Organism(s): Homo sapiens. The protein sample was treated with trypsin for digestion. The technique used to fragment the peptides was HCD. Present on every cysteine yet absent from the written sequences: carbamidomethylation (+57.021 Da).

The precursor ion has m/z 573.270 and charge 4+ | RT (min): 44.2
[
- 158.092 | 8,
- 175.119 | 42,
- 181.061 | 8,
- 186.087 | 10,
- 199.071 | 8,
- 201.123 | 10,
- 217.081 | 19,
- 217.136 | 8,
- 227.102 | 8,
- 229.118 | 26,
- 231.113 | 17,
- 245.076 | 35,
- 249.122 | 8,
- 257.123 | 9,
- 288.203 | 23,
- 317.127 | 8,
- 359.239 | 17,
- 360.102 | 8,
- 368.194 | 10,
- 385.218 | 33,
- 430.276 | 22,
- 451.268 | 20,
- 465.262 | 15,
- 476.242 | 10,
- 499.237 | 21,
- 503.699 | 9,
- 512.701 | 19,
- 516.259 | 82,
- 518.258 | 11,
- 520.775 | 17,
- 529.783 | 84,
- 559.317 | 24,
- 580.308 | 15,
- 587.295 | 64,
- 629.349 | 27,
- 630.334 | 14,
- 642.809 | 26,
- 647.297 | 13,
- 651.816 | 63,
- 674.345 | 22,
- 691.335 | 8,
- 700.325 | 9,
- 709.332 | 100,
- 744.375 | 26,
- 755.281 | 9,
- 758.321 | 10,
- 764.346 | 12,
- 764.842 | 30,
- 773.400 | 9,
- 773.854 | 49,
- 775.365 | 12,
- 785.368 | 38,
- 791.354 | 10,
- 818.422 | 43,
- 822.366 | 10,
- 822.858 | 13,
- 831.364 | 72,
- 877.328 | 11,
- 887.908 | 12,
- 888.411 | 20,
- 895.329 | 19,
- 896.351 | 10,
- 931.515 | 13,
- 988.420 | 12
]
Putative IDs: {"KANAMLDEDEDERVDEAALR": "high"}
Modified residues: none
Explained intensity: 74%
Cleavages seen: 15 of 19
Precursor neutral mass: 2289.051 Da
Residues the ladder does not order: K1-A4, R13-V14
Explained peaks: 175.119 = y1 | 288.203 = y2 | 359.239 = y3 | 430.276 = y4 | 559.317 = y5 | 674.345 = y6 | 465.262 = y8²⁺ | 529.783 = y9²⁺ | 587.295 = y10²⁺ | 651.816 = y11²⁺ | 709.332 = y12²⁺ | 773.854 = y13²⁺ | 831.364 = y14²⁺ | 887.908 = y15²⁺ | 385.218 = b4 | 516.259 = b5 | 629.349 = b6 | 744.375 = b7 | 158.092 = y1-NH3 | 520.775 = y9-H2O²⁺ | 642.809 = y11-H2O²⁺ | 700.325 = y12-H2O²⁺ | 764.842 = y13-H2O²⁺ | 822.366 = y14-H2O²⁺ | 822.858 = y14-NH3²⁺ | 368.194 = b4-NH3 | 499.237 = b5-NH3 | 186.087 = internal-AN | 201.123 = internal-LD-CO | 217.081 = internal-DE-CO | 229.118 = internal-LD | 245.076 = internal-DE | 257.123 = internal-ANA | 317.127 = internal-NAM | 360.102 = internal-DED | 888.411 = y15²⁺ 13C